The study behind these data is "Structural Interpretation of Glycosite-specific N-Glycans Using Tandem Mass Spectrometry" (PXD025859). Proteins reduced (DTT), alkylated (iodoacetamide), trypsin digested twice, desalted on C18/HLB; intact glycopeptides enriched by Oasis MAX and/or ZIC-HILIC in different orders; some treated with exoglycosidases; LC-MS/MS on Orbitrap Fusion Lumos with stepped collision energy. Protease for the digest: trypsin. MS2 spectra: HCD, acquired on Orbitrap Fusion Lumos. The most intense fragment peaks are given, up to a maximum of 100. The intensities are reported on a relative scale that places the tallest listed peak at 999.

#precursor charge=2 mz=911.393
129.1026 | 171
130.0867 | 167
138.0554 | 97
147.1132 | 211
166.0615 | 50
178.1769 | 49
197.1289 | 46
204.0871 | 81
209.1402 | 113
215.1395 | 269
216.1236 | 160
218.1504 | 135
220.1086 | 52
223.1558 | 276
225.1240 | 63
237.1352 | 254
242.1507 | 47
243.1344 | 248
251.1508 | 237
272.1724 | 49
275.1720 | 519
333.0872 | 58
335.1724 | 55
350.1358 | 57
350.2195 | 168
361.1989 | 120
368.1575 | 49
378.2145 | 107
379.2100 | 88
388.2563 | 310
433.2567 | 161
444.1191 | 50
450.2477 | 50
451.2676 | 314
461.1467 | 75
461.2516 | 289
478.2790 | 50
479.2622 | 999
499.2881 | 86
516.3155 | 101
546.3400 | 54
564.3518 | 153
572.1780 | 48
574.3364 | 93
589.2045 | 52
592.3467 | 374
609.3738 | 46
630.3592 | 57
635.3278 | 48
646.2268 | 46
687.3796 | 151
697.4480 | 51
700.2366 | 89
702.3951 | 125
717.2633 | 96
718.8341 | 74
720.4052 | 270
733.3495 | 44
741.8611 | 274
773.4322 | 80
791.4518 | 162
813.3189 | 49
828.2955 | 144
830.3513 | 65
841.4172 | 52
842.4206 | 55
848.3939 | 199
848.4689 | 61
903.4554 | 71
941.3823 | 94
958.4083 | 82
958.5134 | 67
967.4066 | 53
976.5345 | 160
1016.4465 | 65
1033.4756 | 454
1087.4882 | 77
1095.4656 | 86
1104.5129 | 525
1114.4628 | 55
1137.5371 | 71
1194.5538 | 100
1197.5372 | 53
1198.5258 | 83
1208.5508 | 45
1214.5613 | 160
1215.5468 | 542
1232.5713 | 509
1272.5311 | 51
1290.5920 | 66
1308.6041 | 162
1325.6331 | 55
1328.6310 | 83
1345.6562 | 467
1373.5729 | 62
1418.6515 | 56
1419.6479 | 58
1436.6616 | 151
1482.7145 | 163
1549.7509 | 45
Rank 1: YGEVTSASNC[+57.0215]TDFQSR
Certainty: 90%
Calculated mass: 1820.7635 Da | Bond coverage: 4 of 15 | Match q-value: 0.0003 | Residues the ladder does not order: Y1-E3, S6-A7, S8-R16
Identified fragments:
1373.5729  y12
350.1358  b3
1114.4628  y9
1272.5311  y11